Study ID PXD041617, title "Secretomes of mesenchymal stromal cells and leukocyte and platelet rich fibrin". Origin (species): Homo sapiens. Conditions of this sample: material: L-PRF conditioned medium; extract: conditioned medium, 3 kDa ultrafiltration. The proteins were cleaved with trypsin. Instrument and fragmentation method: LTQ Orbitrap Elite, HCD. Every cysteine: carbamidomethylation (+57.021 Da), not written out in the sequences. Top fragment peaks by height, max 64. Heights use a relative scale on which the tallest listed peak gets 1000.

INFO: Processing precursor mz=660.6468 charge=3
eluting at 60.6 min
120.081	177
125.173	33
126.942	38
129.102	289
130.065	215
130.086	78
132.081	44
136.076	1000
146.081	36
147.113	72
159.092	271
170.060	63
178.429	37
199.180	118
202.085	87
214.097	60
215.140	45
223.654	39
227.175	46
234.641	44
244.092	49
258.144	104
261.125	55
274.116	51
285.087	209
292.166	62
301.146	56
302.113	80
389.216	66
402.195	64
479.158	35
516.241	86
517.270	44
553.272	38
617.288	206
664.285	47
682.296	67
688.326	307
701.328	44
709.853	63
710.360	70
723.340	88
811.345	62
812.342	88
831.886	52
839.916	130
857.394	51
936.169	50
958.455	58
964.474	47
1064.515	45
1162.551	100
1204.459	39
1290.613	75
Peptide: WDPYKQGFGNVATNTD(-h2o)GK
Certainty: 0.65
Could also be: WDPYKQGFGNVATNT(-h2o)DGK (prob. 0.20)
Localization is not certain.
Protein match: Fibrinogen beta chain (FGB, P02675)
Location: 296-313
Peak annotations for the first candidate:
147.113,y1
301.146,y3
402.195,y4
516.241,y5
617.288,y6
688.326,y7
958.455,y10
553.272,y11++
1162.551,y12
1290.613,y13
709.853,y14++
839.916,y16++
302.113,b2
129.102,y1-H2O
130.086,y1-NH3
701.328,y14-NH3++
857.394,b7-H2O
831.886,b15-NH3++
274.116,a2
261.125,internal PY
292.166,internal YK
389.216,internal PYK
120.081,F immonium
136.076,Y immonium
159.092,W immonium
710.360,y14++ isotope